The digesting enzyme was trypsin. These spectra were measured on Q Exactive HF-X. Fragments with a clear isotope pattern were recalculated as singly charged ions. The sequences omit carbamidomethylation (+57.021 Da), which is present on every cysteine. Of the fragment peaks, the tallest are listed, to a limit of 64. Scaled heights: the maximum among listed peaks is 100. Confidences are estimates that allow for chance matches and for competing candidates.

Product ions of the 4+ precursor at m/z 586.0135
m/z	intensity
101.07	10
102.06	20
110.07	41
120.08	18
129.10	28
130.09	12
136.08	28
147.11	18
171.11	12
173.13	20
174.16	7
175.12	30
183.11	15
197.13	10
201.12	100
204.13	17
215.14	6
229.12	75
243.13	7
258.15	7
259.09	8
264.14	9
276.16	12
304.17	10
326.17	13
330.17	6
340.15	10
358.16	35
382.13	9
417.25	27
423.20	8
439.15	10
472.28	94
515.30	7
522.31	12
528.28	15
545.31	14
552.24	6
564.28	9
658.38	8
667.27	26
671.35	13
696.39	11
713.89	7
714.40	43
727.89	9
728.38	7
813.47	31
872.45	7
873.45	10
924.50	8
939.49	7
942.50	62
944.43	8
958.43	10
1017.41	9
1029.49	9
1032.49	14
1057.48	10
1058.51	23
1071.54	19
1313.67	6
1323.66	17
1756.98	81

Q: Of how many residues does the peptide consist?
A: Residues: 21.

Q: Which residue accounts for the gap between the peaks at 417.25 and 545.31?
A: The distance between the peaks is 128.06, which fits the residue mass of glutamine (Q), 128.06.

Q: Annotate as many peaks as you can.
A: 101.07 = imm(Q) | 102.06 = imm(E) | 110.07 = imm(H) | 136.08 = imm(Y) | 175.12 = y1 | 304.17 = y2 | 382.13 = b3 | 417.25 = y3 | 439.15 = b4 | 528.28 = y4-17 | 545.31 = y4 | 552.24 = b5 | 658.38 = y5 | 667.27 = b6 | 958.43 = y8-17 | 1032.49 = y9

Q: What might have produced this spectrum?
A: DEHGIDPTGSYHGDSDLQLER
How sure: confident, 99%

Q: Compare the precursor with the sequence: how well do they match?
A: The expected m/z is 586.0136, making the error -0.2 ppm.

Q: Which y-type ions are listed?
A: y1, y2, y3, y4, y5 and y9.

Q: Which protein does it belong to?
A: Tubulin beta-2A chain (Tubb2a, P85108), residues 26 to 46; the same sequence is also encoded elsewhere (other genes: 1).

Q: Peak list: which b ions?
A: b3, b4, b5 and b6.